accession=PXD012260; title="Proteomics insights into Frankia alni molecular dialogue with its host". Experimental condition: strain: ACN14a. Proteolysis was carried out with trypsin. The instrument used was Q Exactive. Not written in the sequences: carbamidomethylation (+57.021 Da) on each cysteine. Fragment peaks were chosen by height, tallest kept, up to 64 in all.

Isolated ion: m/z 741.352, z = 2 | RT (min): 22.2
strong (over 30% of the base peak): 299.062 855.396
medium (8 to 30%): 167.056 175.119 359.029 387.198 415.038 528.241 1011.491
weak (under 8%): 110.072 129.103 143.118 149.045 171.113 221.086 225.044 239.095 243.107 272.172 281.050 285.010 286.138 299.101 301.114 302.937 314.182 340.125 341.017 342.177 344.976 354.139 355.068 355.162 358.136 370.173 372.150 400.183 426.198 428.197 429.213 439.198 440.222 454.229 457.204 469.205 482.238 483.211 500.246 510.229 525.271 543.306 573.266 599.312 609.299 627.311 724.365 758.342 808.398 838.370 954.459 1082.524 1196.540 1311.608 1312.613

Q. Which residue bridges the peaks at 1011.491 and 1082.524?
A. gap=71.033; residue=alanine (A); residue mass=71.037

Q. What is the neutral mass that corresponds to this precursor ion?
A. 1480.689 Da, which is the difference m/z − 1.00728 multiplied by 2.

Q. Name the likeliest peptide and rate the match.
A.
* VADGGAGVPGGAGEPDR, very high, 99%

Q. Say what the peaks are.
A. 143.118 a(2), 171.113 b(2), 175.119 y(1), 243.107 int GGAG, 286.138 b(3), 301.114 int ADGG, 355.162 int AGEP, 370.173 y(3)-NH3, 387.198 y(3), 400.183 b(5), 428.197 y(9)^2+, 469.205 int PGGAGE, 500.246 a(7), 510.229 b(7)-H2O, 528.241 b(7), 573.266 y(5), 599.312 a(8), 609.299 b(8)-H2O, 627.311 b(8), 724.365 b(9), 758.342 y(8), 838.370 y(9)-NH3, 855.396 y(9), 954.459 y(10), 1011.491 y(11), 1082.524 y(12), 1311.608 y(15), 1312.613 y(15) isotope

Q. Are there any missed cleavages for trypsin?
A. No.

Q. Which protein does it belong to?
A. DNA helicase (FRAAL5977, Q0RD71), residues 772 to 788.